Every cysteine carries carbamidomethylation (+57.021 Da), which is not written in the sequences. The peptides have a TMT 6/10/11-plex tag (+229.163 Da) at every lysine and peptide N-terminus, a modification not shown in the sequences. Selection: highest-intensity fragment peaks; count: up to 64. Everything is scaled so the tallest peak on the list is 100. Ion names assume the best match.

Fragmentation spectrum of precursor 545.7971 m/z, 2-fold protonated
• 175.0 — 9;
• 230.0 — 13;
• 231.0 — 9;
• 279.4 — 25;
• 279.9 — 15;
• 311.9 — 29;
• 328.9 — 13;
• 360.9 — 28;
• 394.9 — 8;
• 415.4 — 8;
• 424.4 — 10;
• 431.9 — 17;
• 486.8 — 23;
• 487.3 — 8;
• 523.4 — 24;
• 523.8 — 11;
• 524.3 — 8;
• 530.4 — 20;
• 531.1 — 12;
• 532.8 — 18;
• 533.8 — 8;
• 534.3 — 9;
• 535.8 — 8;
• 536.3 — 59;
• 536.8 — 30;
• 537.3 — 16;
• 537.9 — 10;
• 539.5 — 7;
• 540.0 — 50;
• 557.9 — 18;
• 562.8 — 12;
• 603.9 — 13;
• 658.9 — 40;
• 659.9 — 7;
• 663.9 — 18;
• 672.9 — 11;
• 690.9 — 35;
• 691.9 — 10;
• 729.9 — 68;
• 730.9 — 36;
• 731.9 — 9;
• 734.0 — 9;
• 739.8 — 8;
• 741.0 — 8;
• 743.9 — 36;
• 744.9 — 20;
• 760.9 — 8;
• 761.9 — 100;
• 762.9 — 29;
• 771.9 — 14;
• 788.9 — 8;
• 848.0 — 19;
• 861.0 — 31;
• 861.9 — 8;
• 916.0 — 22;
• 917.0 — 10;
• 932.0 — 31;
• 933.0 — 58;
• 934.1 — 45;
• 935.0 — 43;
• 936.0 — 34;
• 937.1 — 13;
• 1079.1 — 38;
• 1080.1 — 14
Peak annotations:
y1	175.0
y6^2	279.4
y3	328.9
b1	360.9
b2	431.9
y5	486.8
b3	532.8
b3+i	533.8
parent-H2O^2	536.3
y6	557.9
b4	603.9
y7	658.9
y7+i	659.9
b5-H2O	672.9
b5	690.9
b5+i	691.9
y8	729.9
y8+i	730.9
b6-H2O	743.9
b6-H2O+i	744.9
b6	761.9
b6+i	762.9
b8	916.0
b8+i	917.0
Putative peptide: MATASAPGR, probability 0.98
Modified residues: only the fixed ones; Elemental formula: C42[13C]4H80N13[15N]O14S; Share of listed intensity explained: 47%; Bonds covered: 7 of 8; Protein's organism: Homo sapiens; Residues whose order the peaks leave open: P7-G8

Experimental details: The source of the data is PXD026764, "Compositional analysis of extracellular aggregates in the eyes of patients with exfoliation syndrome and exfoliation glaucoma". Organism(s): Homo sapiens. Sample details: material: lens capsule; fraction: 21% acetonitrile elution step. The proteins had been digested by trypsin. Fragment spectra were generated by CID and measured on Orbitrap Fusion. MS2 resolution: low (0.5 m/z tolerance).